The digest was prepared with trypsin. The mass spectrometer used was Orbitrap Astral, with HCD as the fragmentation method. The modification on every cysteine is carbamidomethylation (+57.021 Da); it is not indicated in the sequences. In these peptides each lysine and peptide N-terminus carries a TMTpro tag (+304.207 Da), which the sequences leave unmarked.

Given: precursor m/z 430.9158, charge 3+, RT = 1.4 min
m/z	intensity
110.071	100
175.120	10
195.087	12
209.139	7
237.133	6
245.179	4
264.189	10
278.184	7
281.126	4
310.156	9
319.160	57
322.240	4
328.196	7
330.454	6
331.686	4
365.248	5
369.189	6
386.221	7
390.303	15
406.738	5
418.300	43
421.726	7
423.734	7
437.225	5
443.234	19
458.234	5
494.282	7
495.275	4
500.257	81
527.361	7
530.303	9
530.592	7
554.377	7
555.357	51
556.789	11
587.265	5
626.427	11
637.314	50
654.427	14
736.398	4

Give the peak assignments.
175.120 is y1 +R; 386.221 is y4 +GGP; 443.234 is y5 +G; 500.257 is y6 +G; 637.314 is y7 +H; 319.160 is y7^2; 736.398 is y8 +V; 437.225 is y9^2 +H; 418.300 is b1 +L; 555.357 is b2 +H; 278.184 is b2^2; 654.427 is b3 +V; 369.189 is y4-17; 390.303 is a1; 527.361 is a2; 626.427 is a3; 195.087 is int. HG; 209.139 is int. HV-28; 237.133 is int. HV; 110.071 is imm. H

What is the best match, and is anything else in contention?
LHVHGGGGPR
Probability: 99%

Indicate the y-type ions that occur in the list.
y1, y4, y5, y6, y7, y8 and y9.